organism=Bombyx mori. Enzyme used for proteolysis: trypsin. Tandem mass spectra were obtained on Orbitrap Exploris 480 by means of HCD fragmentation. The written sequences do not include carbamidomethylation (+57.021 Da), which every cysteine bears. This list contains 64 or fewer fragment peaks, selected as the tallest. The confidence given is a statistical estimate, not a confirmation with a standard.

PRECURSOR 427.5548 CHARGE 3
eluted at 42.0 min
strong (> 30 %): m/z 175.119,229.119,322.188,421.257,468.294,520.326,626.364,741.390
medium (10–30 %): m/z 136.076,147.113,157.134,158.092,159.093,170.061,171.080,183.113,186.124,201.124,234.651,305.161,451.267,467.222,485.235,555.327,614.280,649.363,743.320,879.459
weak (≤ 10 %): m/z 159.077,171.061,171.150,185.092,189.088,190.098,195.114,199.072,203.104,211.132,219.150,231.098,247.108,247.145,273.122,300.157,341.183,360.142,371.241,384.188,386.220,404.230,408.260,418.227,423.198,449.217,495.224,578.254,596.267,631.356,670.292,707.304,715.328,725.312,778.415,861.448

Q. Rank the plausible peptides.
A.
1. ESGKTEEVVFR, 99%

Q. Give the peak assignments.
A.
y1-NH3: 158.092
y1: 175.119
GK internal: 186.124
a2: 189.088
b2-H2O: 199.072
EV-CO internal: 201.124
TE-CO internal: 203.104
y3++: 211.132
VF-CO internal: 219.150
EV internal: 229.119
TE internal: 231.098
VF internal: 247.145
y2-NH3: 305.161
y2: 322.188
TEE internal: 360.142
b4-H2O: 384.188
y3-NH3: 404.230
y3: 421.257
b5-H2O: 485.235
y4: 520.326
b6-H2O: 614.280
y5-H2O: 631.356
y5: 649.363
b7-H2O: 743.320
y6: 778.415
y7-H2O: 861.448
y7: 879.459